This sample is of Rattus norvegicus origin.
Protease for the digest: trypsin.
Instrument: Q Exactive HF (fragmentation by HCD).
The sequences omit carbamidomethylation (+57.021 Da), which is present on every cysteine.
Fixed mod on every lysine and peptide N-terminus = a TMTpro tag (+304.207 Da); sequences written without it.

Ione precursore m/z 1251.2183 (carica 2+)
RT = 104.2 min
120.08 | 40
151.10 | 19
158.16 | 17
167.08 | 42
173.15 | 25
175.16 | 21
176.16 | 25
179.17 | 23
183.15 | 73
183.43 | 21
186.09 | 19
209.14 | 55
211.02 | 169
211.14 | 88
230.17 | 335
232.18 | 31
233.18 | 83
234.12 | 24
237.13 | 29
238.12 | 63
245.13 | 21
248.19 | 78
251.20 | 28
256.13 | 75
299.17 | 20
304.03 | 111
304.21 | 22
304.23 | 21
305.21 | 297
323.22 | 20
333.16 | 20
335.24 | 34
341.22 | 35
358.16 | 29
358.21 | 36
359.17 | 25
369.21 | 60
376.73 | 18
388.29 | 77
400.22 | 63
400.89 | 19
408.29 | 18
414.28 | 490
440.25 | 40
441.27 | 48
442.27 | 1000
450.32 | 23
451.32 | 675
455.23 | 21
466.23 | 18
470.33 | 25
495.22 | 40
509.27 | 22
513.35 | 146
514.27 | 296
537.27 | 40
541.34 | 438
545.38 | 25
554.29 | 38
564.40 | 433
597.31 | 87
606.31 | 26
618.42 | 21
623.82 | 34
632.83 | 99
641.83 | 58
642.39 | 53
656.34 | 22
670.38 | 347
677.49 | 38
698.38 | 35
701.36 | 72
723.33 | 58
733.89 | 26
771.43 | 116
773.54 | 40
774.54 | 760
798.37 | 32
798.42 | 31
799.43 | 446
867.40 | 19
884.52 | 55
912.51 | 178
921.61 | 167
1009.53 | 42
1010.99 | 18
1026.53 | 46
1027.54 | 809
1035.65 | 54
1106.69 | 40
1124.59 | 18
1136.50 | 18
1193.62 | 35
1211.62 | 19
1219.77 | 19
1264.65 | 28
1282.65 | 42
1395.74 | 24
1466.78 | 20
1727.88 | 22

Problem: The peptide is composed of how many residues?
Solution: A total of 17 residues.

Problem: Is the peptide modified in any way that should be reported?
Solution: Negative.

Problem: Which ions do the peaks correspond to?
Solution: 451.32: y1 +K, 564.40: y2 +L, 677.49: y3 +L, 774.54: y4 +P, 921.61: y5 +F, 1035.65: y6 +N, 1106.69: y7 +A, 1219.77: y8 +L, 442.27: b1 +H, 541.34: b2 +V, 670.38: b3 +E, 799.43: b4 +E, 912.51: b5 +L, 1027.54: b6 +D, 1124.59: b7 +P, 1211.62: b8 +S, 606.31: b8++, 1282.65: b9 +A, 641.83: b9++, 1395.74: b10 +L, 698.38: b10++, 1466.78: b11 +A, 733.89: b11++, 1727.88: b13 +NF, 1009.53: b6-H2O, 1193.62: b8-H2O, 597.31: b8-H2O++, 1264.65: b9-H2O, 632.83: b9-H2O++, 414.28: a1, 513.35: a2, 642.39: a3, 771.43: a4, 884.52: a5, 183.15: int(PL-CO), 186.09: int(AN), 211.14: int(PL), 238.12: int(PSA-H2O), 245.13: int(FP), 256.13: int(PSA), 299.17: int(LAN), 333.16: int(ANF), 358.16: int(VEE), 358.21: int(FPL), 359.17: int(NFP), 369.21: int(PSAL), 440.25: int(PSALA), 554.29: int(PSALAN), 120.08: Imm-F, 305.21: intact tag

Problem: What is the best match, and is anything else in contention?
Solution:
  HVEELDPSALANFPLLK 99%

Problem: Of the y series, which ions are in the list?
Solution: y1, y2, y3, y4, y5, y6, y7 and y8.

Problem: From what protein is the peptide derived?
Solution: Glutathione S-transferase alpha-3 (Gsta3, P04904), residues 166 to 182.

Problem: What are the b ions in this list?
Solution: b1, b2, b3, b4, b5, b6, b7, b8, b9, b10, b11 and b13.